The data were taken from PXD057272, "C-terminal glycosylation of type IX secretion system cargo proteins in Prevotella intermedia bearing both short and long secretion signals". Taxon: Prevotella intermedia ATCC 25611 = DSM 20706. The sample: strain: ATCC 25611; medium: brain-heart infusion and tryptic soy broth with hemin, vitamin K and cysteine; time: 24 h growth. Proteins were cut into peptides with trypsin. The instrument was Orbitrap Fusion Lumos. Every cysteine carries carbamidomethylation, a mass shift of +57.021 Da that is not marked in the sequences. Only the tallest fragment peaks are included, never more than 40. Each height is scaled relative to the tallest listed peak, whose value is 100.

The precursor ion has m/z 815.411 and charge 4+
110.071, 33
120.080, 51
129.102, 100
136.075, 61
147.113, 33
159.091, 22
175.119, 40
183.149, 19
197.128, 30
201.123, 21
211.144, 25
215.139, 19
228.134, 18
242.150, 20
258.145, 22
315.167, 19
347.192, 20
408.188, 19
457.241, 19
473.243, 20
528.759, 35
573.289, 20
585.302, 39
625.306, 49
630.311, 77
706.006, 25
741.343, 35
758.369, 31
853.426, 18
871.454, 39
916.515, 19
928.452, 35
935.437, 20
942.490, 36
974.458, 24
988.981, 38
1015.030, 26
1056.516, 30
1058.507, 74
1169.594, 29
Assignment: KHTEGFDIQLINDSEKYGQLAIQGPEAEK
P(correct): 90%
Also possible: n/a
Modifications: none
Calculated monoisotopic mass: 3257.6204 Da
Bonds covered: 12 of 28
From protein: Aminomethyltransferase (gcvT, A0A246ET92)
Position in protein: 127-155
Neutral mass: 3257.615 Da
Peak labels: {"immonium H": 110.071, "immonium F": 120.080, "y1-H2O": 129.102, "immonium Y": 136.075, "y1": 147.113, "int(IN)": 228.134, "int(IQ)": 242.150, "y2-H2O": 258.145, "y3": 347.192, "b7^2+": 408.188, "b9^2+": 528.759, "y5": 573.289, "b10^2+": 585.302, "y6": 630.311, "y7-NH3": 741.343, "y7": 758.369, "y8": 871.454, "b8": 928.452, "y9": 942.490, "y18^2+": 988.981, "b9": 1056.516, "b10": 1169.594}